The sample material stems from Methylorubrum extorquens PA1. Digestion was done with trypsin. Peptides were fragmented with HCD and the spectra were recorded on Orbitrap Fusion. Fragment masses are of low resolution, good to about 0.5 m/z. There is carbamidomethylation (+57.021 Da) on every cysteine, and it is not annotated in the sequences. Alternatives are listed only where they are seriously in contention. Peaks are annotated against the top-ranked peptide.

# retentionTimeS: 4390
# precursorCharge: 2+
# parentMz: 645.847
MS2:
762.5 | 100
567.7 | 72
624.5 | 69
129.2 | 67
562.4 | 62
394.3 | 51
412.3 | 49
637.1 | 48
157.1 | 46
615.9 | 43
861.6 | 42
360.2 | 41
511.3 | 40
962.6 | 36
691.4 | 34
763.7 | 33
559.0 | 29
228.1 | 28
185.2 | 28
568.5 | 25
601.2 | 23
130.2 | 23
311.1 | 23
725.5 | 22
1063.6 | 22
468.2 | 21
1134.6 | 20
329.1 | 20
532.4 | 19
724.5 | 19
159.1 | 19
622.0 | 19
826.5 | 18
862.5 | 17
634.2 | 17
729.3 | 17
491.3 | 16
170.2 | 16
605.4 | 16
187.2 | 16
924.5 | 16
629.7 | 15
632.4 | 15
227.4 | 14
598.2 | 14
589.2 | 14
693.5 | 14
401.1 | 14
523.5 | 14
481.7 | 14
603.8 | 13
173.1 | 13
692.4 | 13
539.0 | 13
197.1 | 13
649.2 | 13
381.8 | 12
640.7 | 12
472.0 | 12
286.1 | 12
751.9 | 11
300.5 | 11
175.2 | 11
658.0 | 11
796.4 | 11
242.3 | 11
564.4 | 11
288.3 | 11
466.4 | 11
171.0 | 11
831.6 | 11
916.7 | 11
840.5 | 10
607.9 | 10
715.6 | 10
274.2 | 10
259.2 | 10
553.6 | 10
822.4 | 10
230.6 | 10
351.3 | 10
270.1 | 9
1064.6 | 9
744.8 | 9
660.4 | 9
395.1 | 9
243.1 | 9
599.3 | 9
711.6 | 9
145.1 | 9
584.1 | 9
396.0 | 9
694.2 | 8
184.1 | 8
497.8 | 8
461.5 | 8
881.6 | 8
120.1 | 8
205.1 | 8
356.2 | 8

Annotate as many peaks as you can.
y3 +GRK	360.2
y4 +M	491.3
y5 +A	562.4
y6 +E	691.4
y7 +A	762.5
y7²⁺	381.8
y8 +V	861.6
y9 +T	962.6
y10 +T	1063.6
y10²⁺	532.4
y11 +A	1134.6
y11²⁺	567.7
b1 +(carb)-I	157.1
b2 +A	228.1
b3 +T	329.1
b4-H2O	412.3
b5-H2O	511.3
a1	129.2
prec-H2O²⁺	637.1
y6+i	692.4
y7+i	763.7
y8+i	862.5
y10+i	1064.6

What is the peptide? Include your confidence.
(carb)-IATTVAEAMGRK (prob. 90%)

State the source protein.
Methanol oxidation system protein MoxJ (moxJ, A0AAX3WCM5), residues 75 to 86 (not unique: other genes encoding it, 2).

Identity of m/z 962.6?
The ion at m/z 962.6 is y9, corresponding to the last 9 residues (TVAEAMGRK), charge 1+.